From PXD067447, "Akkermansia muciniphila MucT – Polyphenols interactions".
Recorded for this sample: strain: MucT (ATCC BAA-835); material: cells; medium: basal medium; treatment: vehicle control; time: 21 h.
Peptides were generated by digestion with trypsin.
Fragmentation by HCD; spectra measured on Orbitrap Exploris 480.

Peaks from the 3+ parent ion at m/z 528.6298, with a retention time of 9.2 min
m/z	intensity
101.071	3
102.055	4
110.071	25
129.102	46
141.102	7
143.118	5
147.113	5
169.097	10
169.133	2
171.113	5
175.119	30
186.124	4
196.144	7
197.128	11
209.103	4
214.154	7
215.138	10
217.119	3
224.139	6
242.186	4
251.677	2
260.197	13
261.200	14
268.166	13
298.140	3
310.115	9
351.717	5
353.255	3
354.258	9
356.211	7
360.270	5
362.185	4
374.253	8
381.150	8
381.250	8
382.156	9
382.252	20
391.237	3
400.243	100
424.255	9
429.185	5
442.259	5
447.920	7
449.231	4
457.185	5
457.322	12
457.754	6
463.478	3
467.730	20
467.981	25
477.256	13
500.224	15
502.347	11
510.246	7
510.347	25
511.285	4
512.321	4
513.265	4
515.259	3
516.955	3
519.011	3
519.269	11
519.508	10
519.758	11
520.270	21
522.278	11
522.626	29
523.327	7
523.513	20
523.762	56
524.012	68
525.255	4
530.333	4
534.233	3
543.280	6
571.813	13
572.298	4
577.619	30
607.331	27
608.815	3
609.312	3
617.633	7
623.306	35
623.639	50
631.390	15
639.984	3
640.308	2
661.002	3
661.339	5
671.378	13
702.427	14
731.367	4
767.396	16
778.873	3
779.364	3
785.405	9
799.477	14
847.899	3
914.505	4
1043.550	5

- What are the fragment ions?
  y(1) (175.119), y(3) (374.253), y(4) (502.347), y(4)++ (251.677), y(5) (631.390), y(6) (702.427), y(6)++ (351.717), y(7) (799.477), y(7)++ (400.243), y(8) (914.505), y(8)++ (457.754), y(9) (1043.550), y(9)++ (522.278), y(10)++ (571.813), y(11)++ (607.331), y(12)++ (671.378), y(12)+++ (447.920), b(7) (785.405), b(9)++ (477.256), y(7)-H2O++ (391.237), b(4)-H2O (424.255), b(5)-H2O (523.327), b(7)-H2O (767.396), a(1) (102.055), a(2) (215.138), p-H2O+++ (522.626), int. PAE (298.140)

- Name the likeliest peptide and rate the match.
  ELKAVEDPAEKAKR
ID confidence: 0.99